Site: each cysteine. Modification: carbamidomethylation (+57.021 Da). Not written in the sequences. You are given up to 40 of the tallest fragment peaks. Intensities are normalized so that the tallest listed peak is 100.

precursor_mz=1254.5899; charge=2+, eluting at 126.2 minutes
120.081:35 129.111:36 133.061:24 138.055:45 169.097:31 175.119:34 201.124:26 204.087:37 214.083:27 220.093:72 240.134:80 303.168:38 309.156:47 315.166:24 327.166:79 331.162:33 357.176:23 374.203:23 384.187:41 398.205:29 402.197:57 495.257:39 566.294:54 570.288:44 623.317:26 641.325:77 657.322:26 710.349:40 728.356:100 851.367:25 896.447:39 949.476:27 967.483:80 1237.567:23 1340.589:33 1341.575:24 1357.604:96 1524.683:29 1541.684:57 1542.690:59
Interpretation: SSGVAPAASPAAPSPGSSGGGGFFSSLSN (0.90)
Mods: none
Precursor mass error: +3.5 ppm
Intensity explained: 73%
Bond coverage: 10 of 28
Source protein: Synapsin-1 (SYN1, P17600)
Protein's organism: Homo sapiens
Neutral mass: 2507.165 Da
Termini: one end was not made by the enzyme
Peaks accounted for:
120.081 35 F immonium
129.111 36 ?
133.061 24 y1
138.055 45 ?
169.097 31 AP internal
175.119 34 ?
201.124 26 SL internal
204.087 37 ?
214.083 27 b3-H2O
220.093 72 y2
240.134 80 APA internal
303.168 38 a4
309.156 47 ?
315.166 24 y3-H2O
327.166 79 PAAS internal
331.162 33 b4
357.176 23 ?
374.203 23 a5
384.187 41 b5-H2O
398.205 29 ?
402.197 57 b5
495.257 39 PAASPA internal
566.294 54 ?
570.288 44 b7
623.317 26 b8-H2O
641.325 77 b8
657.322 26 ?
710.349 40 b9-H2O
728.356 100 b9
851.367 25 ?
896.447 39 b11
949.476 27 b12-H2O
967.483 80 b12
1237.567 23 ?
1340.589 33 ?
1341.575 24 ?
1357.604 96 y15
1524.683 29 ?
1541.684 57 y17
1542.690 59 y17 13C

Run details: Sample source (organism): Homo sapiens. Sample details: material: brain tissue, entorhinal cortex; clinical group: Alzheimer's disease (Braak stage III-IV); extract: NAS-d3 chemical acetylation, unenriched peptides (global proteome and acetylome). Proteins were subjected to digestion with trypsin. Acquisition details: instrument Q Exactive HF, fragmentation HCD.